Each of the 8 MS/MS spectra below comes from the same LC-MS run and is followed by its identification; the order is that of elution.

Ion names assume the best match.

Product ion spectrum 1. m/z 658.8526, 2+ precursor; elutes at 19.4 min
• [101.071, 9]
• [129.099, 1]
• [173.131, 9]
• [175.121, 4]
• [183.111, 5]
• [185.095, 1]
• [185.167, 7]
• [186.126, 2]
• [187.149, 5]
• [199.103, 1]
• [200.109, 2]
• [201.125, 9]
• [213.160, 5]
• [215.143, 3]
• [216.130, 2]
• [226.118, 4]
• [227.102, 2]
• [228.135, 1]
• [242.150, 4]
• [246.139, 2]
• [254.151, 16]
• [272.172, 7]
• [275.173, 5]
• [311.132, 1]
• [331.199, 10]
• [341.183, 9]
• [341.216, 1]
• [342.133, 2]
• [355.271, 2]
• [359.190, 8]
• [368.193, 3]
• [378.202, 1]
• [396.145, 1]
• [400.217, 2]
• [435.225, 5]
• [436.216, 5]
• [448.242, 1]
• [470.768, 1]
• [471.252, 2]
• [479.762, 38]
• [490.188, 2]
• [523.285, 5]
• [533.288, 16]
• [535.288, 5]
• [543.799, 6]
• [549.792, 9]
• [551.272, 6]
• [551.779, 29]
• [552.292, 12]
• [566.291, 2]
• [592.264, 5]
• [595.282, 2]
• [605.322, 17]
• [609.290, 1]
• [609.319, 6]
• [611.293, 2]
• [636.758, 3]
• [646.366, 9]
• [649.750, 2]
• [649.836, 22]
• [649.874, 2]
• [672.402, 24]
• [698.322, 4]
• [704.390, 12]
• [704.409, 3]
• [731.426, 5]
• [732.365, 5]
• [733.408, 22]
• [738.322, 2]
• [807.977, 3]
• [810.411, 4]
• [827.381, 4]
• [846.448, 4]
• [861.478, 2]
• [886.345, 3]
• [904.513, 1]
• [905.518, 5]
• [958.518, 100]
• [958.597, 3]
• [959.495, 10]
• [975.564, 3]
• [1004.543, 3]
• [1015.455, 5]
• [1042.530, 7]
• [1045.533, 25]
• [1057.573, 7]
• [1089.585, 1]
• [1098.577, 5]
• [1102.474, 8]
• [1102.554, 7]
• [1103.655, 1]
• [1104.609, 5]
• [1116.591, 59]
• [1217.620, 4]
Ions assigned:
958.518 → y8
1116.591 → y10
479.762 → y8(2+)
1045.533 → y9
733.408 → y6
649.836 → precursor-H2O(2+)
254.151 → b3-H2O
533.288 → y4
331.199 → a4
549.792 → y10-H2O(2+)
173.131 → a2
646.366 → y5
201.125 → b2
101.071 → Imm-Q
341.183 → b4-H2O
359.190 → b4
609.319 → y11(2+)
523.285 → y9(2+)
1098.577 → y10-H2O
183.111 → b2-H2O
226.118 → internal PQ
175.121 → y1
1217.620 → y11
861.478 → y7
566.291 → b6-H2O
471.252 → y8-NH3(2+)
185.095 → internal SP
Ranked matches:
#1 VTASPQSLC[+71.0371]ALR [0.90]

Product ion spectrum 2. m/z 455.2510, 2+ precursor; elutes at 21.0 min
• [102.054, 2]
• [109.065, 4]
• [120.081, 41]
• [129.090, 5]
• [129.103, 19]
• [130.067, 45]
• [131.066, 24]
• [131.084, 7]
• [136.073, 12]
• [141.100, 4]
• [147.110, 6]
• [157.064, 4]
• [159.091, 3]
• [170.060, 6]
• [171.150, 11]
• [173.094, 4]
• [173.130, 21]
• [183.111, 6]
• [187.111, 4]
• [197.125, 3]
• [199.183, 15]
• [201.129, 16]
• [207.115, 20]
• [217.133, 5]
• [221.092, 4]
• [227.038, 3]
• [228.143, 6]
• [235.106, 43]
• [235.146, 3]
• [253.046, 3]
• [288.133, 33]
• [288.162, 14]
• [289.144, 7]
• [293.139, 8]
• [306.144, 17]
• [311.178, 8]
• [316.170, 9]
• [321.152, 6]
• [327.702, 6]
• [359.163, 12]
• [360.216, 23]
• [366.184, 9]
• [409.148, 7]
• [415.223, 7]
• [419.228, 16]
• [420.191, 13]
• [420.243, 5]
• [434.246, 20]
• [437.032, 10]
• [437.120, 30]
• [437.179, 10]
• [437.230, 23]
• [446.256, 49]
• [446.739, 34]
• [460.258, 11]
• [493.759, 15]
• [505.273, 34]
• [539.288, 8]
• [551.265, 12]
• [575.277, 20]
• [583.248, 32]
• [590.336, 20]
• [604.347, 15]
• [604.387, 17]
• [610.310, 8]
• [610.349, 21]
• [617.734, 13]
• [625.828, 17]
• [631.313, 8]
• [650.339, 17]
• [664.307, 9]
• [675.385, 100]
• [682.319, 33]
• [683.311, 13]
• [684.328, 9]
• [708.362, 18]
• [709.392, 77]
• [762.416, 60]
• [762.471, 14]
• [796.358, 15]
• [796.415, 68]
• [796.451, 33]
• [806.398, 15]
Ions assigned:
675.385 → y6
762.416 → y7
235.106 → b2
120.081 → Imm-F
446.739 → precursor-NH3(2+)
505.273 → y4
288.133 → b3-H2O
207.115 → a2
434.246 → y3
129.103 → y1-H2O
306.144 → b3
604.347 → y5
147.110 → y1
Ranked matches:
#1 FSAVALC[+71.0371]K [0.90]

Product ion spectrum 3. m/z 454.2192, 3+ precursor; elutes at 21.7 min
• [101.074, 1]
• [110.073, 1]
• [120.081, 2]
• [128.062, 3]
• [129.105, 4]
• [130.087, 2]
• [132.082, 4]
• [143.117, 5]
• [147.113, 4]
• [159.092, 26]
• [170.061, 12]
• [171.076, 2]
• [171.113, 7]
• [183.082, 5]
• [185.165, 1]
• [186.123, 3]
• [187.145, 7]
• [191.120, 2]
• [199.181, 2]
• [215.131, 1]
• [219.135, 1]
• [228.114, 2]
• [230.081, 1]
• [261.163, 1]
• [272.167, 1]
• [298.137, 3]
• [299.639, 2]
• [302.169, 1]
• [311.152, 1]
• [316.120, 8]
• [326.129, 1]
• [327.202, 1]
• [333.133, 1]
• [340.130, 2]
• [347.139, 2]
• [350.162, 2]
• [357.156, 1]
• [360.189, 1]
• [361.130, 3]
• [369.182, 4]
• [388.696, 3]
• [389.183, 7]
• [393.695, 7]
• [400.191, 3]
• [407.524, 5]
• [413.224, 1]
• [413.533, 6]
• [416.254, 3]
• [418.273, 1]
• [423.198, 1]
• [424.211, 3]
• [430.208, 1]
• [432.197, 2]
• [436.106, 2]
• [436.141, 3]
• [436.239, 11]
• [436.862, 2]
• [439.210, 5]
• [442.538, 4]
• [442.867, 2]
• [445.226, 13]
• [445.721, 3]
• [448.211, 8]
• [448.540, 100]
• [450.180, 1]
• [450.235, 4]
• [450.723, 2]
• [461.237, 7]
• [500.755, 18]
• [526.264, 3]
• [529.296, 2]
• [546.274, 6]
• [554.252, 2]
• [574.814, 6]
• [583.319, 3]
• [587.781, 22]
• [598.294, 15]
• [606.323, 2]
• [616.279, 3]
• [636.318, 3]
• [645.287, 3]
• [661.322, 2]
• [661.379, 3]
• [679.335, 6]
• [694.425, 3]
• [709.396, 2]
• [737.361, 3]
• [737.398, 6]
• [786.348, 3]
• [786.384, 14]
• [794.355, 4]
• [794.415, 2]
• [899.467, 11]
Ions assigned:
448.540 → precursor-NH3(3+)
159.092 → Imm-W
587.781 → y10(2+)
500.755 → y9(2+)
598.294 → y5
786.384 → y7
899.467 → y8
448.211 → precursor-H2O(3+)
461.237 → y4
393.695 → y7(2+)
389.183 → internal C[+71.0371]TI
147.113 → y1
450.235 → y8(2+)
361.130 → b2
130.087 → y1-NH3
333.133 → a2
110.073 → Imm-H
302.169 → internal TIS
Ranked matches:
#1 WC[+71.0371]TISTHEANK [0.90]

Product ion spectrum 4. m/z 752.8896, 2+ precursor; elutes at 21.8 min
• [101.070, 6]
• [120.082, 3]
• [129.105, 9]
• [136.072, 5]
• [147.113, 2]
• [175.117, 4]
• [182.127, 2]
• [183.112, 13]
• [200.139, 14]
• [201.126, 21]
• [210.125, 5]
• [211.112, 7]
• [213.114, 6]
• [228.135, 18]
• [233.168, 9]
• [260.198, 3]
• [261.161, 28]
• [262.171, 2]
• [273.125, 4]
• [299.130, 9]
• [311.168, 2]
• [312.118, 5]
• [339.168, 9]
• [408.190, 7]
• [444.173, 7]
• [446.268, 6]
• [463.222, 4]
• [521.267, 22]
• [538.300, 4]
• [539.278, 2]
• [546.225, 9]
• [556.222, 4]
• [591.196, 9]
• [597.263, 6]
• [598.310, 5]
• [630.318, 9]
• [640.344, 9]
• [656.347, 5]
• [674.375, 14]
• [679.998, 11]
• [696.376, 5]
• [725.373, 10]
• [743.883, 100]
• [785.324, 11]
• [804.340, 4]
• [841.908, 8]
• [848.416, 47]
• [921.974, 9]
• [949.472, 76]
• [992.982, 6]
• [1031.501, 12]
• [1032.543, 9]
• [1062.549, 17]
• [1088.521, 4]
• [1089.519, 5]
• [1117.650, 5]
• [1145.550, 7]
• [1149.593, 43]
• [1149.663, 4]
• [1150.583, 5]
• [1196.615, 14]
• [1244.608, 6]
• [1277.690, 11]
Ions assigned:
743.883 → precursor-H2O(2+)
949.472 → y8
848.416 → y7
1149.593 → y10
201.126 → internal SL
228.135 → b2
1062.549 → y9
200.139 → a2
674.375 → y6
183.112 → internal SL-H2O
630.318 → y11-H2O(2+)
339.168 → b3-NH3
211.112 → b2-NH3
101.070 → a1
446.268 → y4
210.125 → b2-H2O
538.300 → b5-H2O
260.198 → y2
539.278 → b5-NH3
147.113 → y1
Ranked matches:
#1 QVQSLTC[+71.0371]EVDALK [0.90]

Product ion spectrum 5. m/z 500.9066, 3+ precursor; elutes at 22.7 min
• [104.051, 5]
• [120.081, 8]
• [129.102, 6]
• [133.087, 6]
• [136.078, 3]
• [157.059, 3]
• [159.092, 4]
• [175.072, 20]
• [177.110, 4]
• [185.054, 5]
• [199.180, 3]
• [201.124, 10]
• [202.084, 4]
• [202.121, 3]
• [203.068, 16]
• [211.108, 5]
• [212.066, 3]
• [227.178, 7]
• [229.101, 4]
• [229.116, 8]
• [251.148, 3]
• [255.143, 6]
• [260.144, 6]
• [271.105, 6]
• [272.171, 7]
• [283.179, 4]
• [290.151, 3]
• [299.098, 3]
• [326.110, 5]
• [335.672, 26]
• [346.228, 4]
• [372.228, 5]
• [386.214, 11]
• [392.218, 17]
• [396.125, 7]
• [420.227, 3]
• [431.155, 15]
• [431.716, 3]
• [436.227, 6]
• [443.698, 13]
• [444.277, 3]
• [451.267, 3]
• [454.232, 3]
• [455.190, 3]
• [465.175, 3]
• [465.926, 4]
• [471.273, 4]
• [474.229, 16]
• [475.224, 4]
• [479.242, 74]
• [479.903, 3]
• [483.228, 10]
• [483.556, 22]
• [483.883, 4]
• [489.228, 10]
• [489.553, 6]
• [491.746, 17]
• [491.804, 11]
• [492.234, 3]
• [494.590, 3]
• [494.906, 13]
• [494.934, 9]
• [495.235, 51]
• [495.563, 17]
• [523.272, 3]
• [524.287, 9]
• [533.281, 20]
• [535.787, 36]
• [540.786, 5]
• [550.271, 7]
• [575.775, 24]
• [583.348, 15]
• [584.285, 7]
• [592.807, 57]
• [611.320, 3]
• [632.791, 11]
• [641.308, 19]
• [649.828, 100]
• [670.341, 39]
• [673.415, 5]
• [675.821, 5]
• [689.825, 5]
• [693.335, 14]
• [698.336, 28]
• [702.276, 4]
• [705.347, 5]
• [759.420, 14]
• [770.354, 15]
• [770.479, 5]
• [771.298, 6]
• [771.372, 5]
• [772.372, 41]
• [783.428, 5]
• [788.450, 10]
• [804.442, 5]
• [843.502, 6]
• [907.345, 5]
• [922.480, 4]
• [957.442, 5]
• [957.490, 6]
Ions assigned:
649.828 → y10(2+)
479.242 → y7(2+)
592.807 → y9(2+)
495.235 → precursor-NH3(3+)
670.341 → y5
535.787 → y8(2+)
335.672 → y5(2+)
533.281 → y4
175.072 → a2
641.308 → y10-NH3(2+)
392.218 → y6(2+)
203.068 → b2
431.155 → b4
693.335 → y11(2+)
494.906 → precursor-H2O(3+)
386.214 → y3
120.081 → Imm-F
272.171 → y2
584.285 → y9-NH3(2+)
255.143 → y2-NH3
957.490 → y7
783.428 → y6
185.054 → b2-H2O
202.084 → internal SN
251.148 → internal LH
299.098 → b3-H2O
Ranked matches:
#1 DSNNLC[+71.0371]LHFNPR [0.90]

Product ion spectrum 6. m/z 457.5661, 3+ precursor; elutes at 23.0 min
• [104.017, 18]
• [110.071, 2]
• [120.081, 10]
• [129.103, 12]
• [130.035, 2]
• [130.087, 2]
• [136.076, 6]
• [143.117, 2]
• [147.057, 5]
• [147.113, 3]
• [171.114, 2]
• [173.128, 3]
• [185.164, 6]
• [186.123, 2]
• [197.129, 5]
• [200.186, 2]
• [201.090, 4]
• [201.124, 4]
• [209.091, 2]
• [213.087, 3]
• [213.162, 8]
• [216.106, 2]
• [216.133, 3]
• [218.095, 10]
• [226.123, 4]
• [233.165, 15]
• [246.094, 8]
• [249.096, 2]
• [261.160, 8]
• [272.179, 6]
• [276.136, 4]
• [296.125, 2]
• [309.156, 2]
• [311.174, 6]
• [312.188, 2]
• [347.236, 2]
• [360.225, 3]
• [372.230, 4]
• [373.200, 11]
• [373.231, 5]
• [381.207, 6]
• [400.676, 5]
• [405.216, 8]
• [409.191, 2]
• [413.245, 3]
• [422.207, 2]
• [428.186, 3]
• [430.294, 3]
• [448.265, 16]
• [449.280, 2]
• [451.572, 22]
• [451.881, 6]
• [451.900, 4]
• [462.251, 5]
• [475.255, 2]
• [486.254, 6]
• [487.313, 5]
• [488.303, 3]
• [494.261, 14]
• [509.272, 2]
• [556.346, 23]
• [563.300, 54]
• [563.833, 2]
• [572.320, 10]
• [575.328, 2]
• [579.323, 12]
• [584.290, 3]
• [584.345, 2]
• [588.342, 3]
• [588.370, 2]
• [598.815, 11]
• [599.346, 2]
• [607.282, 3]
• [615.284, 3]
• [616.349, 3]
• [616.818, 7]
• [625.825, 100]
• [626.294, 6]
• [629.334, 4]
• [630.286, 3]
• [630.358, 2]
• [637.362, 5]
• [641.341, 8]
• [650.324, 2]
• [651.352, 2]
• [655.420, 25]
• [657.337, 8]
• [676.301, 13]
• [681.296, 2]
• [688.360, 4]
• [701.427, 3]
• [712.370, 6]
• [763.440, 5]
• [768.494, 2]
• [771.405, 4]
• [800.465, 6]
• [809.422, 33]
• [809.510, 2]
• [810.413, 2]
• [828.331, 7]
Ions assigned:
563.300 → y10(2+)
809.422 → y7
494.261 → y4
129.103 → y1-H2O
598.815 → y11(2+)
218.095 → a2
120.081 → Imm-F
641.341 → y5
405.216 → y7(2+)
246.094 → b2
712.370 → y6
451.881 → precursor-NH3(3+)
147.057 → a1
147.113 → y1
130.087 → y1-NH3
Ranked matches:
#1 C[+71.0371]ATSKPAFFAEK [0.90]

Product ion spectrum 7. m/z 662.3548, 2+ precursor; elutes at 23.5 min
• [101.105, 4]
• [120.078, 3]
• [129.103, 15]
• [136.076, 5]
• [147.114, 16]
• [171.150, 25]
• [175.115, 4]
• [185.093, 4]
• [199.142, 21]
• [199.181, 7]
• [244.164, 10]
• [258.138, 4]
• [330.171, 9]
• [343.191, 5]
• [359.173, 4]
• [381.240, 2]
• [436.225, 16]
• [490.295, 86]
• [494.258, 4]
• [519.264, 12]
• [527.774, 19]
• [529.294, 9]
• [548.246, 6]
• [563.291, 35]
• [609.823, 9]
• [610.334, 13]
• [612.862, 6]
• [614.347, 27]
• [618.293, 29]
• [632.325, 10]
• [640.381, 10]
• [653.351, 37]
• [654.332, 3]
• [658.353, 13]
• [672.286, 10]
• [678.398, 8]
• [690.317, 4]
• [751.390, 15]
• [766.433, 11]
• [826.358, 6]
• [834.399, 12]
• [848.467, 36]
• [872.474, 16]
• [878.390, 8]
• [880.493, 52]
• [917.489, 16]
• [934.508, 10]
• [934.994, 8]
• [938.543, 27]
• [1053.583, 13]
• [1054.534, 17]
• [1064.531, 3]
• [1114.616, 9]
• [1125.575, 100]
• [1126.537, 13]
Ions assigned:
1125.575 → y9
490.295 → y4
880.493 → y7
653.351 → precursor-H2O(2+)
563.291 → y9(2+)
171.150 → a2
199.142 → b2
527.774 → y8(2+)
1054.534 → y8
147.114 → y1
129.103 → y1-H2O
519.264 → y8-NH3(2+)
136.076 → Imm-Y
654.332 → b6-NH3
Ranked matches:
#1 VVAC[+71.0371]NLYPFVK [0.90]

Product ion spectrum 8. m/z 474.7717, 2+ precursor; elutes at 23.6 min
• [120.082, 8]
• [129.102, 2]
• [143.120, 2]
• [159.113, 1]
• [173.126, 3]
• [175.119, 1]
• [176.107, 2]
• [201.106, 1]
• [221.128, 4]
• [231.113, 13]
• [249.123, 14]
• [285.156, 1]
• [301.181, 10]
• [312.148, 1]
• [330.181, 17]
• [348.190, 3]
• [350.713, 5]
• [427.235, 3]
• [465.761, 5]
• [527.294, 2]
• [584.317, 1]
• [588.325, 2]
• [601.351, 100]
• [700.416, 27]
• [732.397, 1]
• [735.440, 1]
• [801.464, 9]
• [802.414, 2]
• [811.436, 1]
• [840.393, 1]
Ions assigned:
601.351 → y6
700.416 → y7
330.181 → b3-H2O
249.123 → b2
231.113 → b2-H2O
120.082 → Imm-F
465.761 → precursor-H2O(2+)
350.713 → y7(2+)
221.128 → a2
427.235 → b4-H2O
348.190 → b3
584.317 → y6-NH3
175.119 → y1
Ranked matches:
#1 TFVPGKGSR [0.90]
Chemical formula: C42H69N13O12
Precursor mass error: +10.5 ppm
Order not shown by the fragments: T1-F2, P4-S8

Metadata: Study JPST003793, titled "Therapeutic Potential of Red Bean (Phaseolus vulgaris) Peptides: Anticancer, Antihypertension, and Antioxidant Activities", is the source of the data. Sample species: Homo sapiens. The study isolated anticancer peptides from a pepsin hydrolysate of germinated red bean protein and identified RB-8 (LIIPATSTKFL) as active against colorectal and cervical cancer cells. Shotgun proteomics compared CaCO2 and SiHa cells treated with RB-8 at its IC50 for 24 h against untreated cells, in triplicate. The sample: material: cells; treatment: RB-8 peptide (LIIPATSTKFL); dose: 490.625 µg/mL; time: 24 h; medium: DMEM with 10% fetal bovine serum; method: nanoLC-Q-TOF shotgun proteomics. Peptides were generated by digestion with trypsin.